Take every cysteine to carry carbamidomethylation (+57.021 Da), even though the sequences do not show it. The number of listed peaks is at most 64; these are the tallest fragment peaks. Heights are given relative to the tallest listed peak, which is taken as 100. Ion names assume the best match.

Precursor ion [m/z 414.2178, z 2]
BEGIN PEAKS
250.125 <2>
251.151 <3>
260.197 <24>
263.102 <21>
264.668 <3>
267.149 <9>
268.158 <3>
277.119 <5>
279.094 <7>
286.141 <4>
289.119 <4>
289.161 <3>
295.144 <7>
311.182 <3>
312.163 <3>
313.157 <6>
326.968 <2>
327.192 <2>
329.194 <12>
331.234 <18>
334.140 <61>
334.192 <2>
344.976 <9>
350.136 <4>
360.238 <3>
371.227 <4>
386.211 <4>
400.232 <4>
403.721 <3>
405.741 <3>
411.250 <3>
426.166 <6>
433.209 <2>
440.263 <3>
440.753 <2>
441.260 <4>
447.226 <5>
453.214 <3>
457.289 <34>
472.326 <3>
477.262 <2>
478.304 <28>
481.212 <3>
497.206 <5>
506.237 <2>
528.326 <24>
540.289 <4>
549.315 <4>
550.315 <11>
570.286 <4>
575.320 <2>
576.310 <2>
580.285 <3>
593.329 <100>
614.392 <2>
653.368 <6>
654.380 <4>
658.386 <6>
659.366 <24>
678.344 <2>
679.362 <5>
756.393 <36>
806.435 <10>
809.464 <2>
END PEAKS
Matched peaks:
- 260.20: y2
- 331.23: y3
- 334.14: internal DFA
- 350.14: b3
- 426.17: internal YDF
- 447.23: internal DFAL
- 478.30: y4
- 497.21: b4
- 575.32: y5-H2O
- 593.33: y5
- 756.39: y6
Best hit: AYDFALK (confident, 99%)
Bond coverage: 5 of 6
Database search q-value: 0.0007
Protein match: Glycine--tRNA ligase alpha subunit (glyQ, Q1D7S0)
Position in protein: 232-238
Species: Myxococcus xanthus
Observed mass: 826.421 Da
Cleavage: one end was not made by the enzyme

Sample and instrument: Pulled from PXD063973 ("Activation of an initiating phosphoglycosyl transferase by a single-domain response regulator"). In terms of species, the sample is from Myxococcus xanthus DK 1622. Recorded for this sample: strain: DK1622 background; material: cells. The proteins were cleaved with trypsin. Acquired on Orbitrap Exploris 480 with HCD.